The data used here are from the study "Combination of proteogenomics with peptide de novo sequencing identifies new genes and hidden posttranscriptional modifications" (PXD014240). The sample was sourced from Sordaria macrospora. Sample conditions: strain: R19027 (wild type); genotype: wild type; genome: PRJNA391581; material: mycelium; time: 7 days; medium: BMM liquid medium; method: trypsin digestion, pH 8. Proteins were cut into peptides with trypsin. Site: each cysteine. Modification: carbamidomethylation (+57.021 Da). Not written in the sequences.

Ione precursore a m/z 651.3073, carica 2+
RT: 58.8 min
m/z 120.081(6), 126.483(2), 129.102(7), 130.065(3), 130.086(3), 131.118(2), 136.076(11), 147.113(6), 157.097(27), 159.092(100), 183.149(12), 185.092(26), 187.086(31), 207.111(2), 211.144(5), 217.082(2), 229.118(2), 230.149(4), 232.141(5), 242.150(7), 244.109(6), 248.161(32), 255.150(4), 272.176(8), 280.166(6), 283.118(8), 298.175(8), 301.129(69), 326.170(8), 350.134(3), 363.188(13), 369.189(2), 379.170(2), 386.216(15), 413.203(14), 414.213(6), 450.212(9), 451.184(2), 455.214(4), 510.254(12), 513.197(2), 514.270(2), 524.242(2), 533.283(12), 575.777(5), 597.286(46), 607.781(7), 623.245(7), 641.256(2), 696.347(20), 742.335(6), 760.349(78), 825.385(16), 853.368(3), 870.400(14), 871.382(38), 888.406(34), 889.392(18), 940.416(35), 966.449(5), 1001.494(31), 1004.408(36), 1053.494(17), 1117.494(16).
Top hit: GGWLQYSFDTK
Match confidence: 90%
Precursor mass error: -6.7 ppm
Share of listed intensity explained: 59%
Neutral mass: 1300.600 Da
Cleavage: one end was not made by the enzyme
Stretches of unproven order: G1-W3
Peak assignments: immonium F = 120.081, y1-H2O = 129.102, y1-NH3 = 130.086, immonium Y = 136.076, y1 = 147.113, immonium W = 159.092, internal DT = 217.082, y2-H2O = 230.149, internal LQ = 242.150, internal GW = 244.109, y2 = 248.161, b3-H2O = 283.118, b3 = 301.129, internal SFD = 350.134, y3 = 363.188, a4 = 386.216, b4 = 414.213, internal SFDT = 451.184, y4 = 510.254, internal YSFD = 513.197, y5 = 597.286, y6-H2O = 742.335, y6 = 760.349, y7-H2O = 870.400, y7-NH3 = 871.382, y7 = 888.406, y8 = 1001.494